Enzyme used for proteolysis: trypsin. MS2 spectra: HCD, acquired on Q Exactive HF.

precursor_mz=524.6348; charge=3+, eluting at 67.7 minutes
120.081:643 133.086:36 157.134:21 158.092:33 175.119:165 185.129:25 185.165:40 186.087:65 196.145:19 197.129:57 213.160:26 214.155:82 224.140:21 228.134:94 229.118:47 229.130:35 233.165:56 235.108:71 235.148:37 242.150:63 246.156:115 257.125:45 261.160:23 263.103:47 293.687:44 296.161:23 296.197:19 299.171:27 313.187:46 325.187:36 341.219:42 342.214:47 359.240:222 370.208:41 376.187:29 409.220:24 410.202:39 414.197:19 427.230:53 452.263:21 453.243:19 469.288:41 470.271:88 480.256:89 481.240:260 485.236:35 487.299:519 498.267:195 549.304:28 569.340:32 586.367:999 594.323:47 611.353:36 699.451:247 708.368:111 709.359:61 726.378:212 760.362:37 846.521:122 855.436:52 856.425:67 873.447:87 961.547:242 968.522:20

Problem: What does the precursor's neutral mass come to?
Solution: 1570.883 Da, i.e. (m/z − 1.00728) × 3.

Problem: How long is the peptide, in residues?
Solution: Residue count: 14.

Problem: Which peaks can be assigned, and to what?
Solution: 175.119 y1 +R, 246.156 y2 +A, 359.240 y3 +I, 487.299 y4 +Q, 586.367 y5 +V, 293.687 y5++, 699.451 y6 +I, 846.521 y7 +F, 961.547 y8 +D, 242.150 b2 +QI, 313.187 b3 +A, 427.230 b4 +N, 498.267 b5 +A, 611.353 b6 +I, 726.378 b7 +D, 873.447 b8 +F, 158.092 y1-NH3, 229.130 y2-NH3, 342.214 y3-NH3, 469.288 y4-H2O, 470.271 y4-NH3, 569.340 y5-NH3, 224.140 b2-H2O, 296.161 b3-NH3, 409.220 b4-H2O, 410.202 b4-NH3, 480.256 b5-H2O, 481.240 b5-NH3, 594.323 b6-NH3, 708.368 b7-H2O, 855.436 b8-H2O, 856.425 b8-NH3, 968.522 b9-H2O, 214.155 a2, 157.134 int IA-CO, 185.129 int IA, 185.165 int IV-CO, 186.087 int AN, 213.160 int IV, 228.134 int VQ, 229.118 int ID, 233.165 int FI-CO, 235.108 int DF-CO, 257.125 int ANA, 261.160 int FI, 263.103 int DF, 299.171 int IAN, 341.219 int IVQ, 370.208 int IANA, 376.187 int IDF, 414.197 int NAID, 120.081 imm(F)

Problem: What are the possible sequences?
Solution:
1. QIANAIDFIVQIAR [0.99]

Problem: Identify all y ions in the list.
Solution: y1, y2, y3, y4, y5, y6, y7 and y8.

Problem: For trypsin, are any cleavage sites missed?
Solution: No missed sites.

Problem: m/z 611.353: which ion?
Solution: m/z 611.353 is identified as b6, representing the first 6 residues (QIANAI), charge 1+.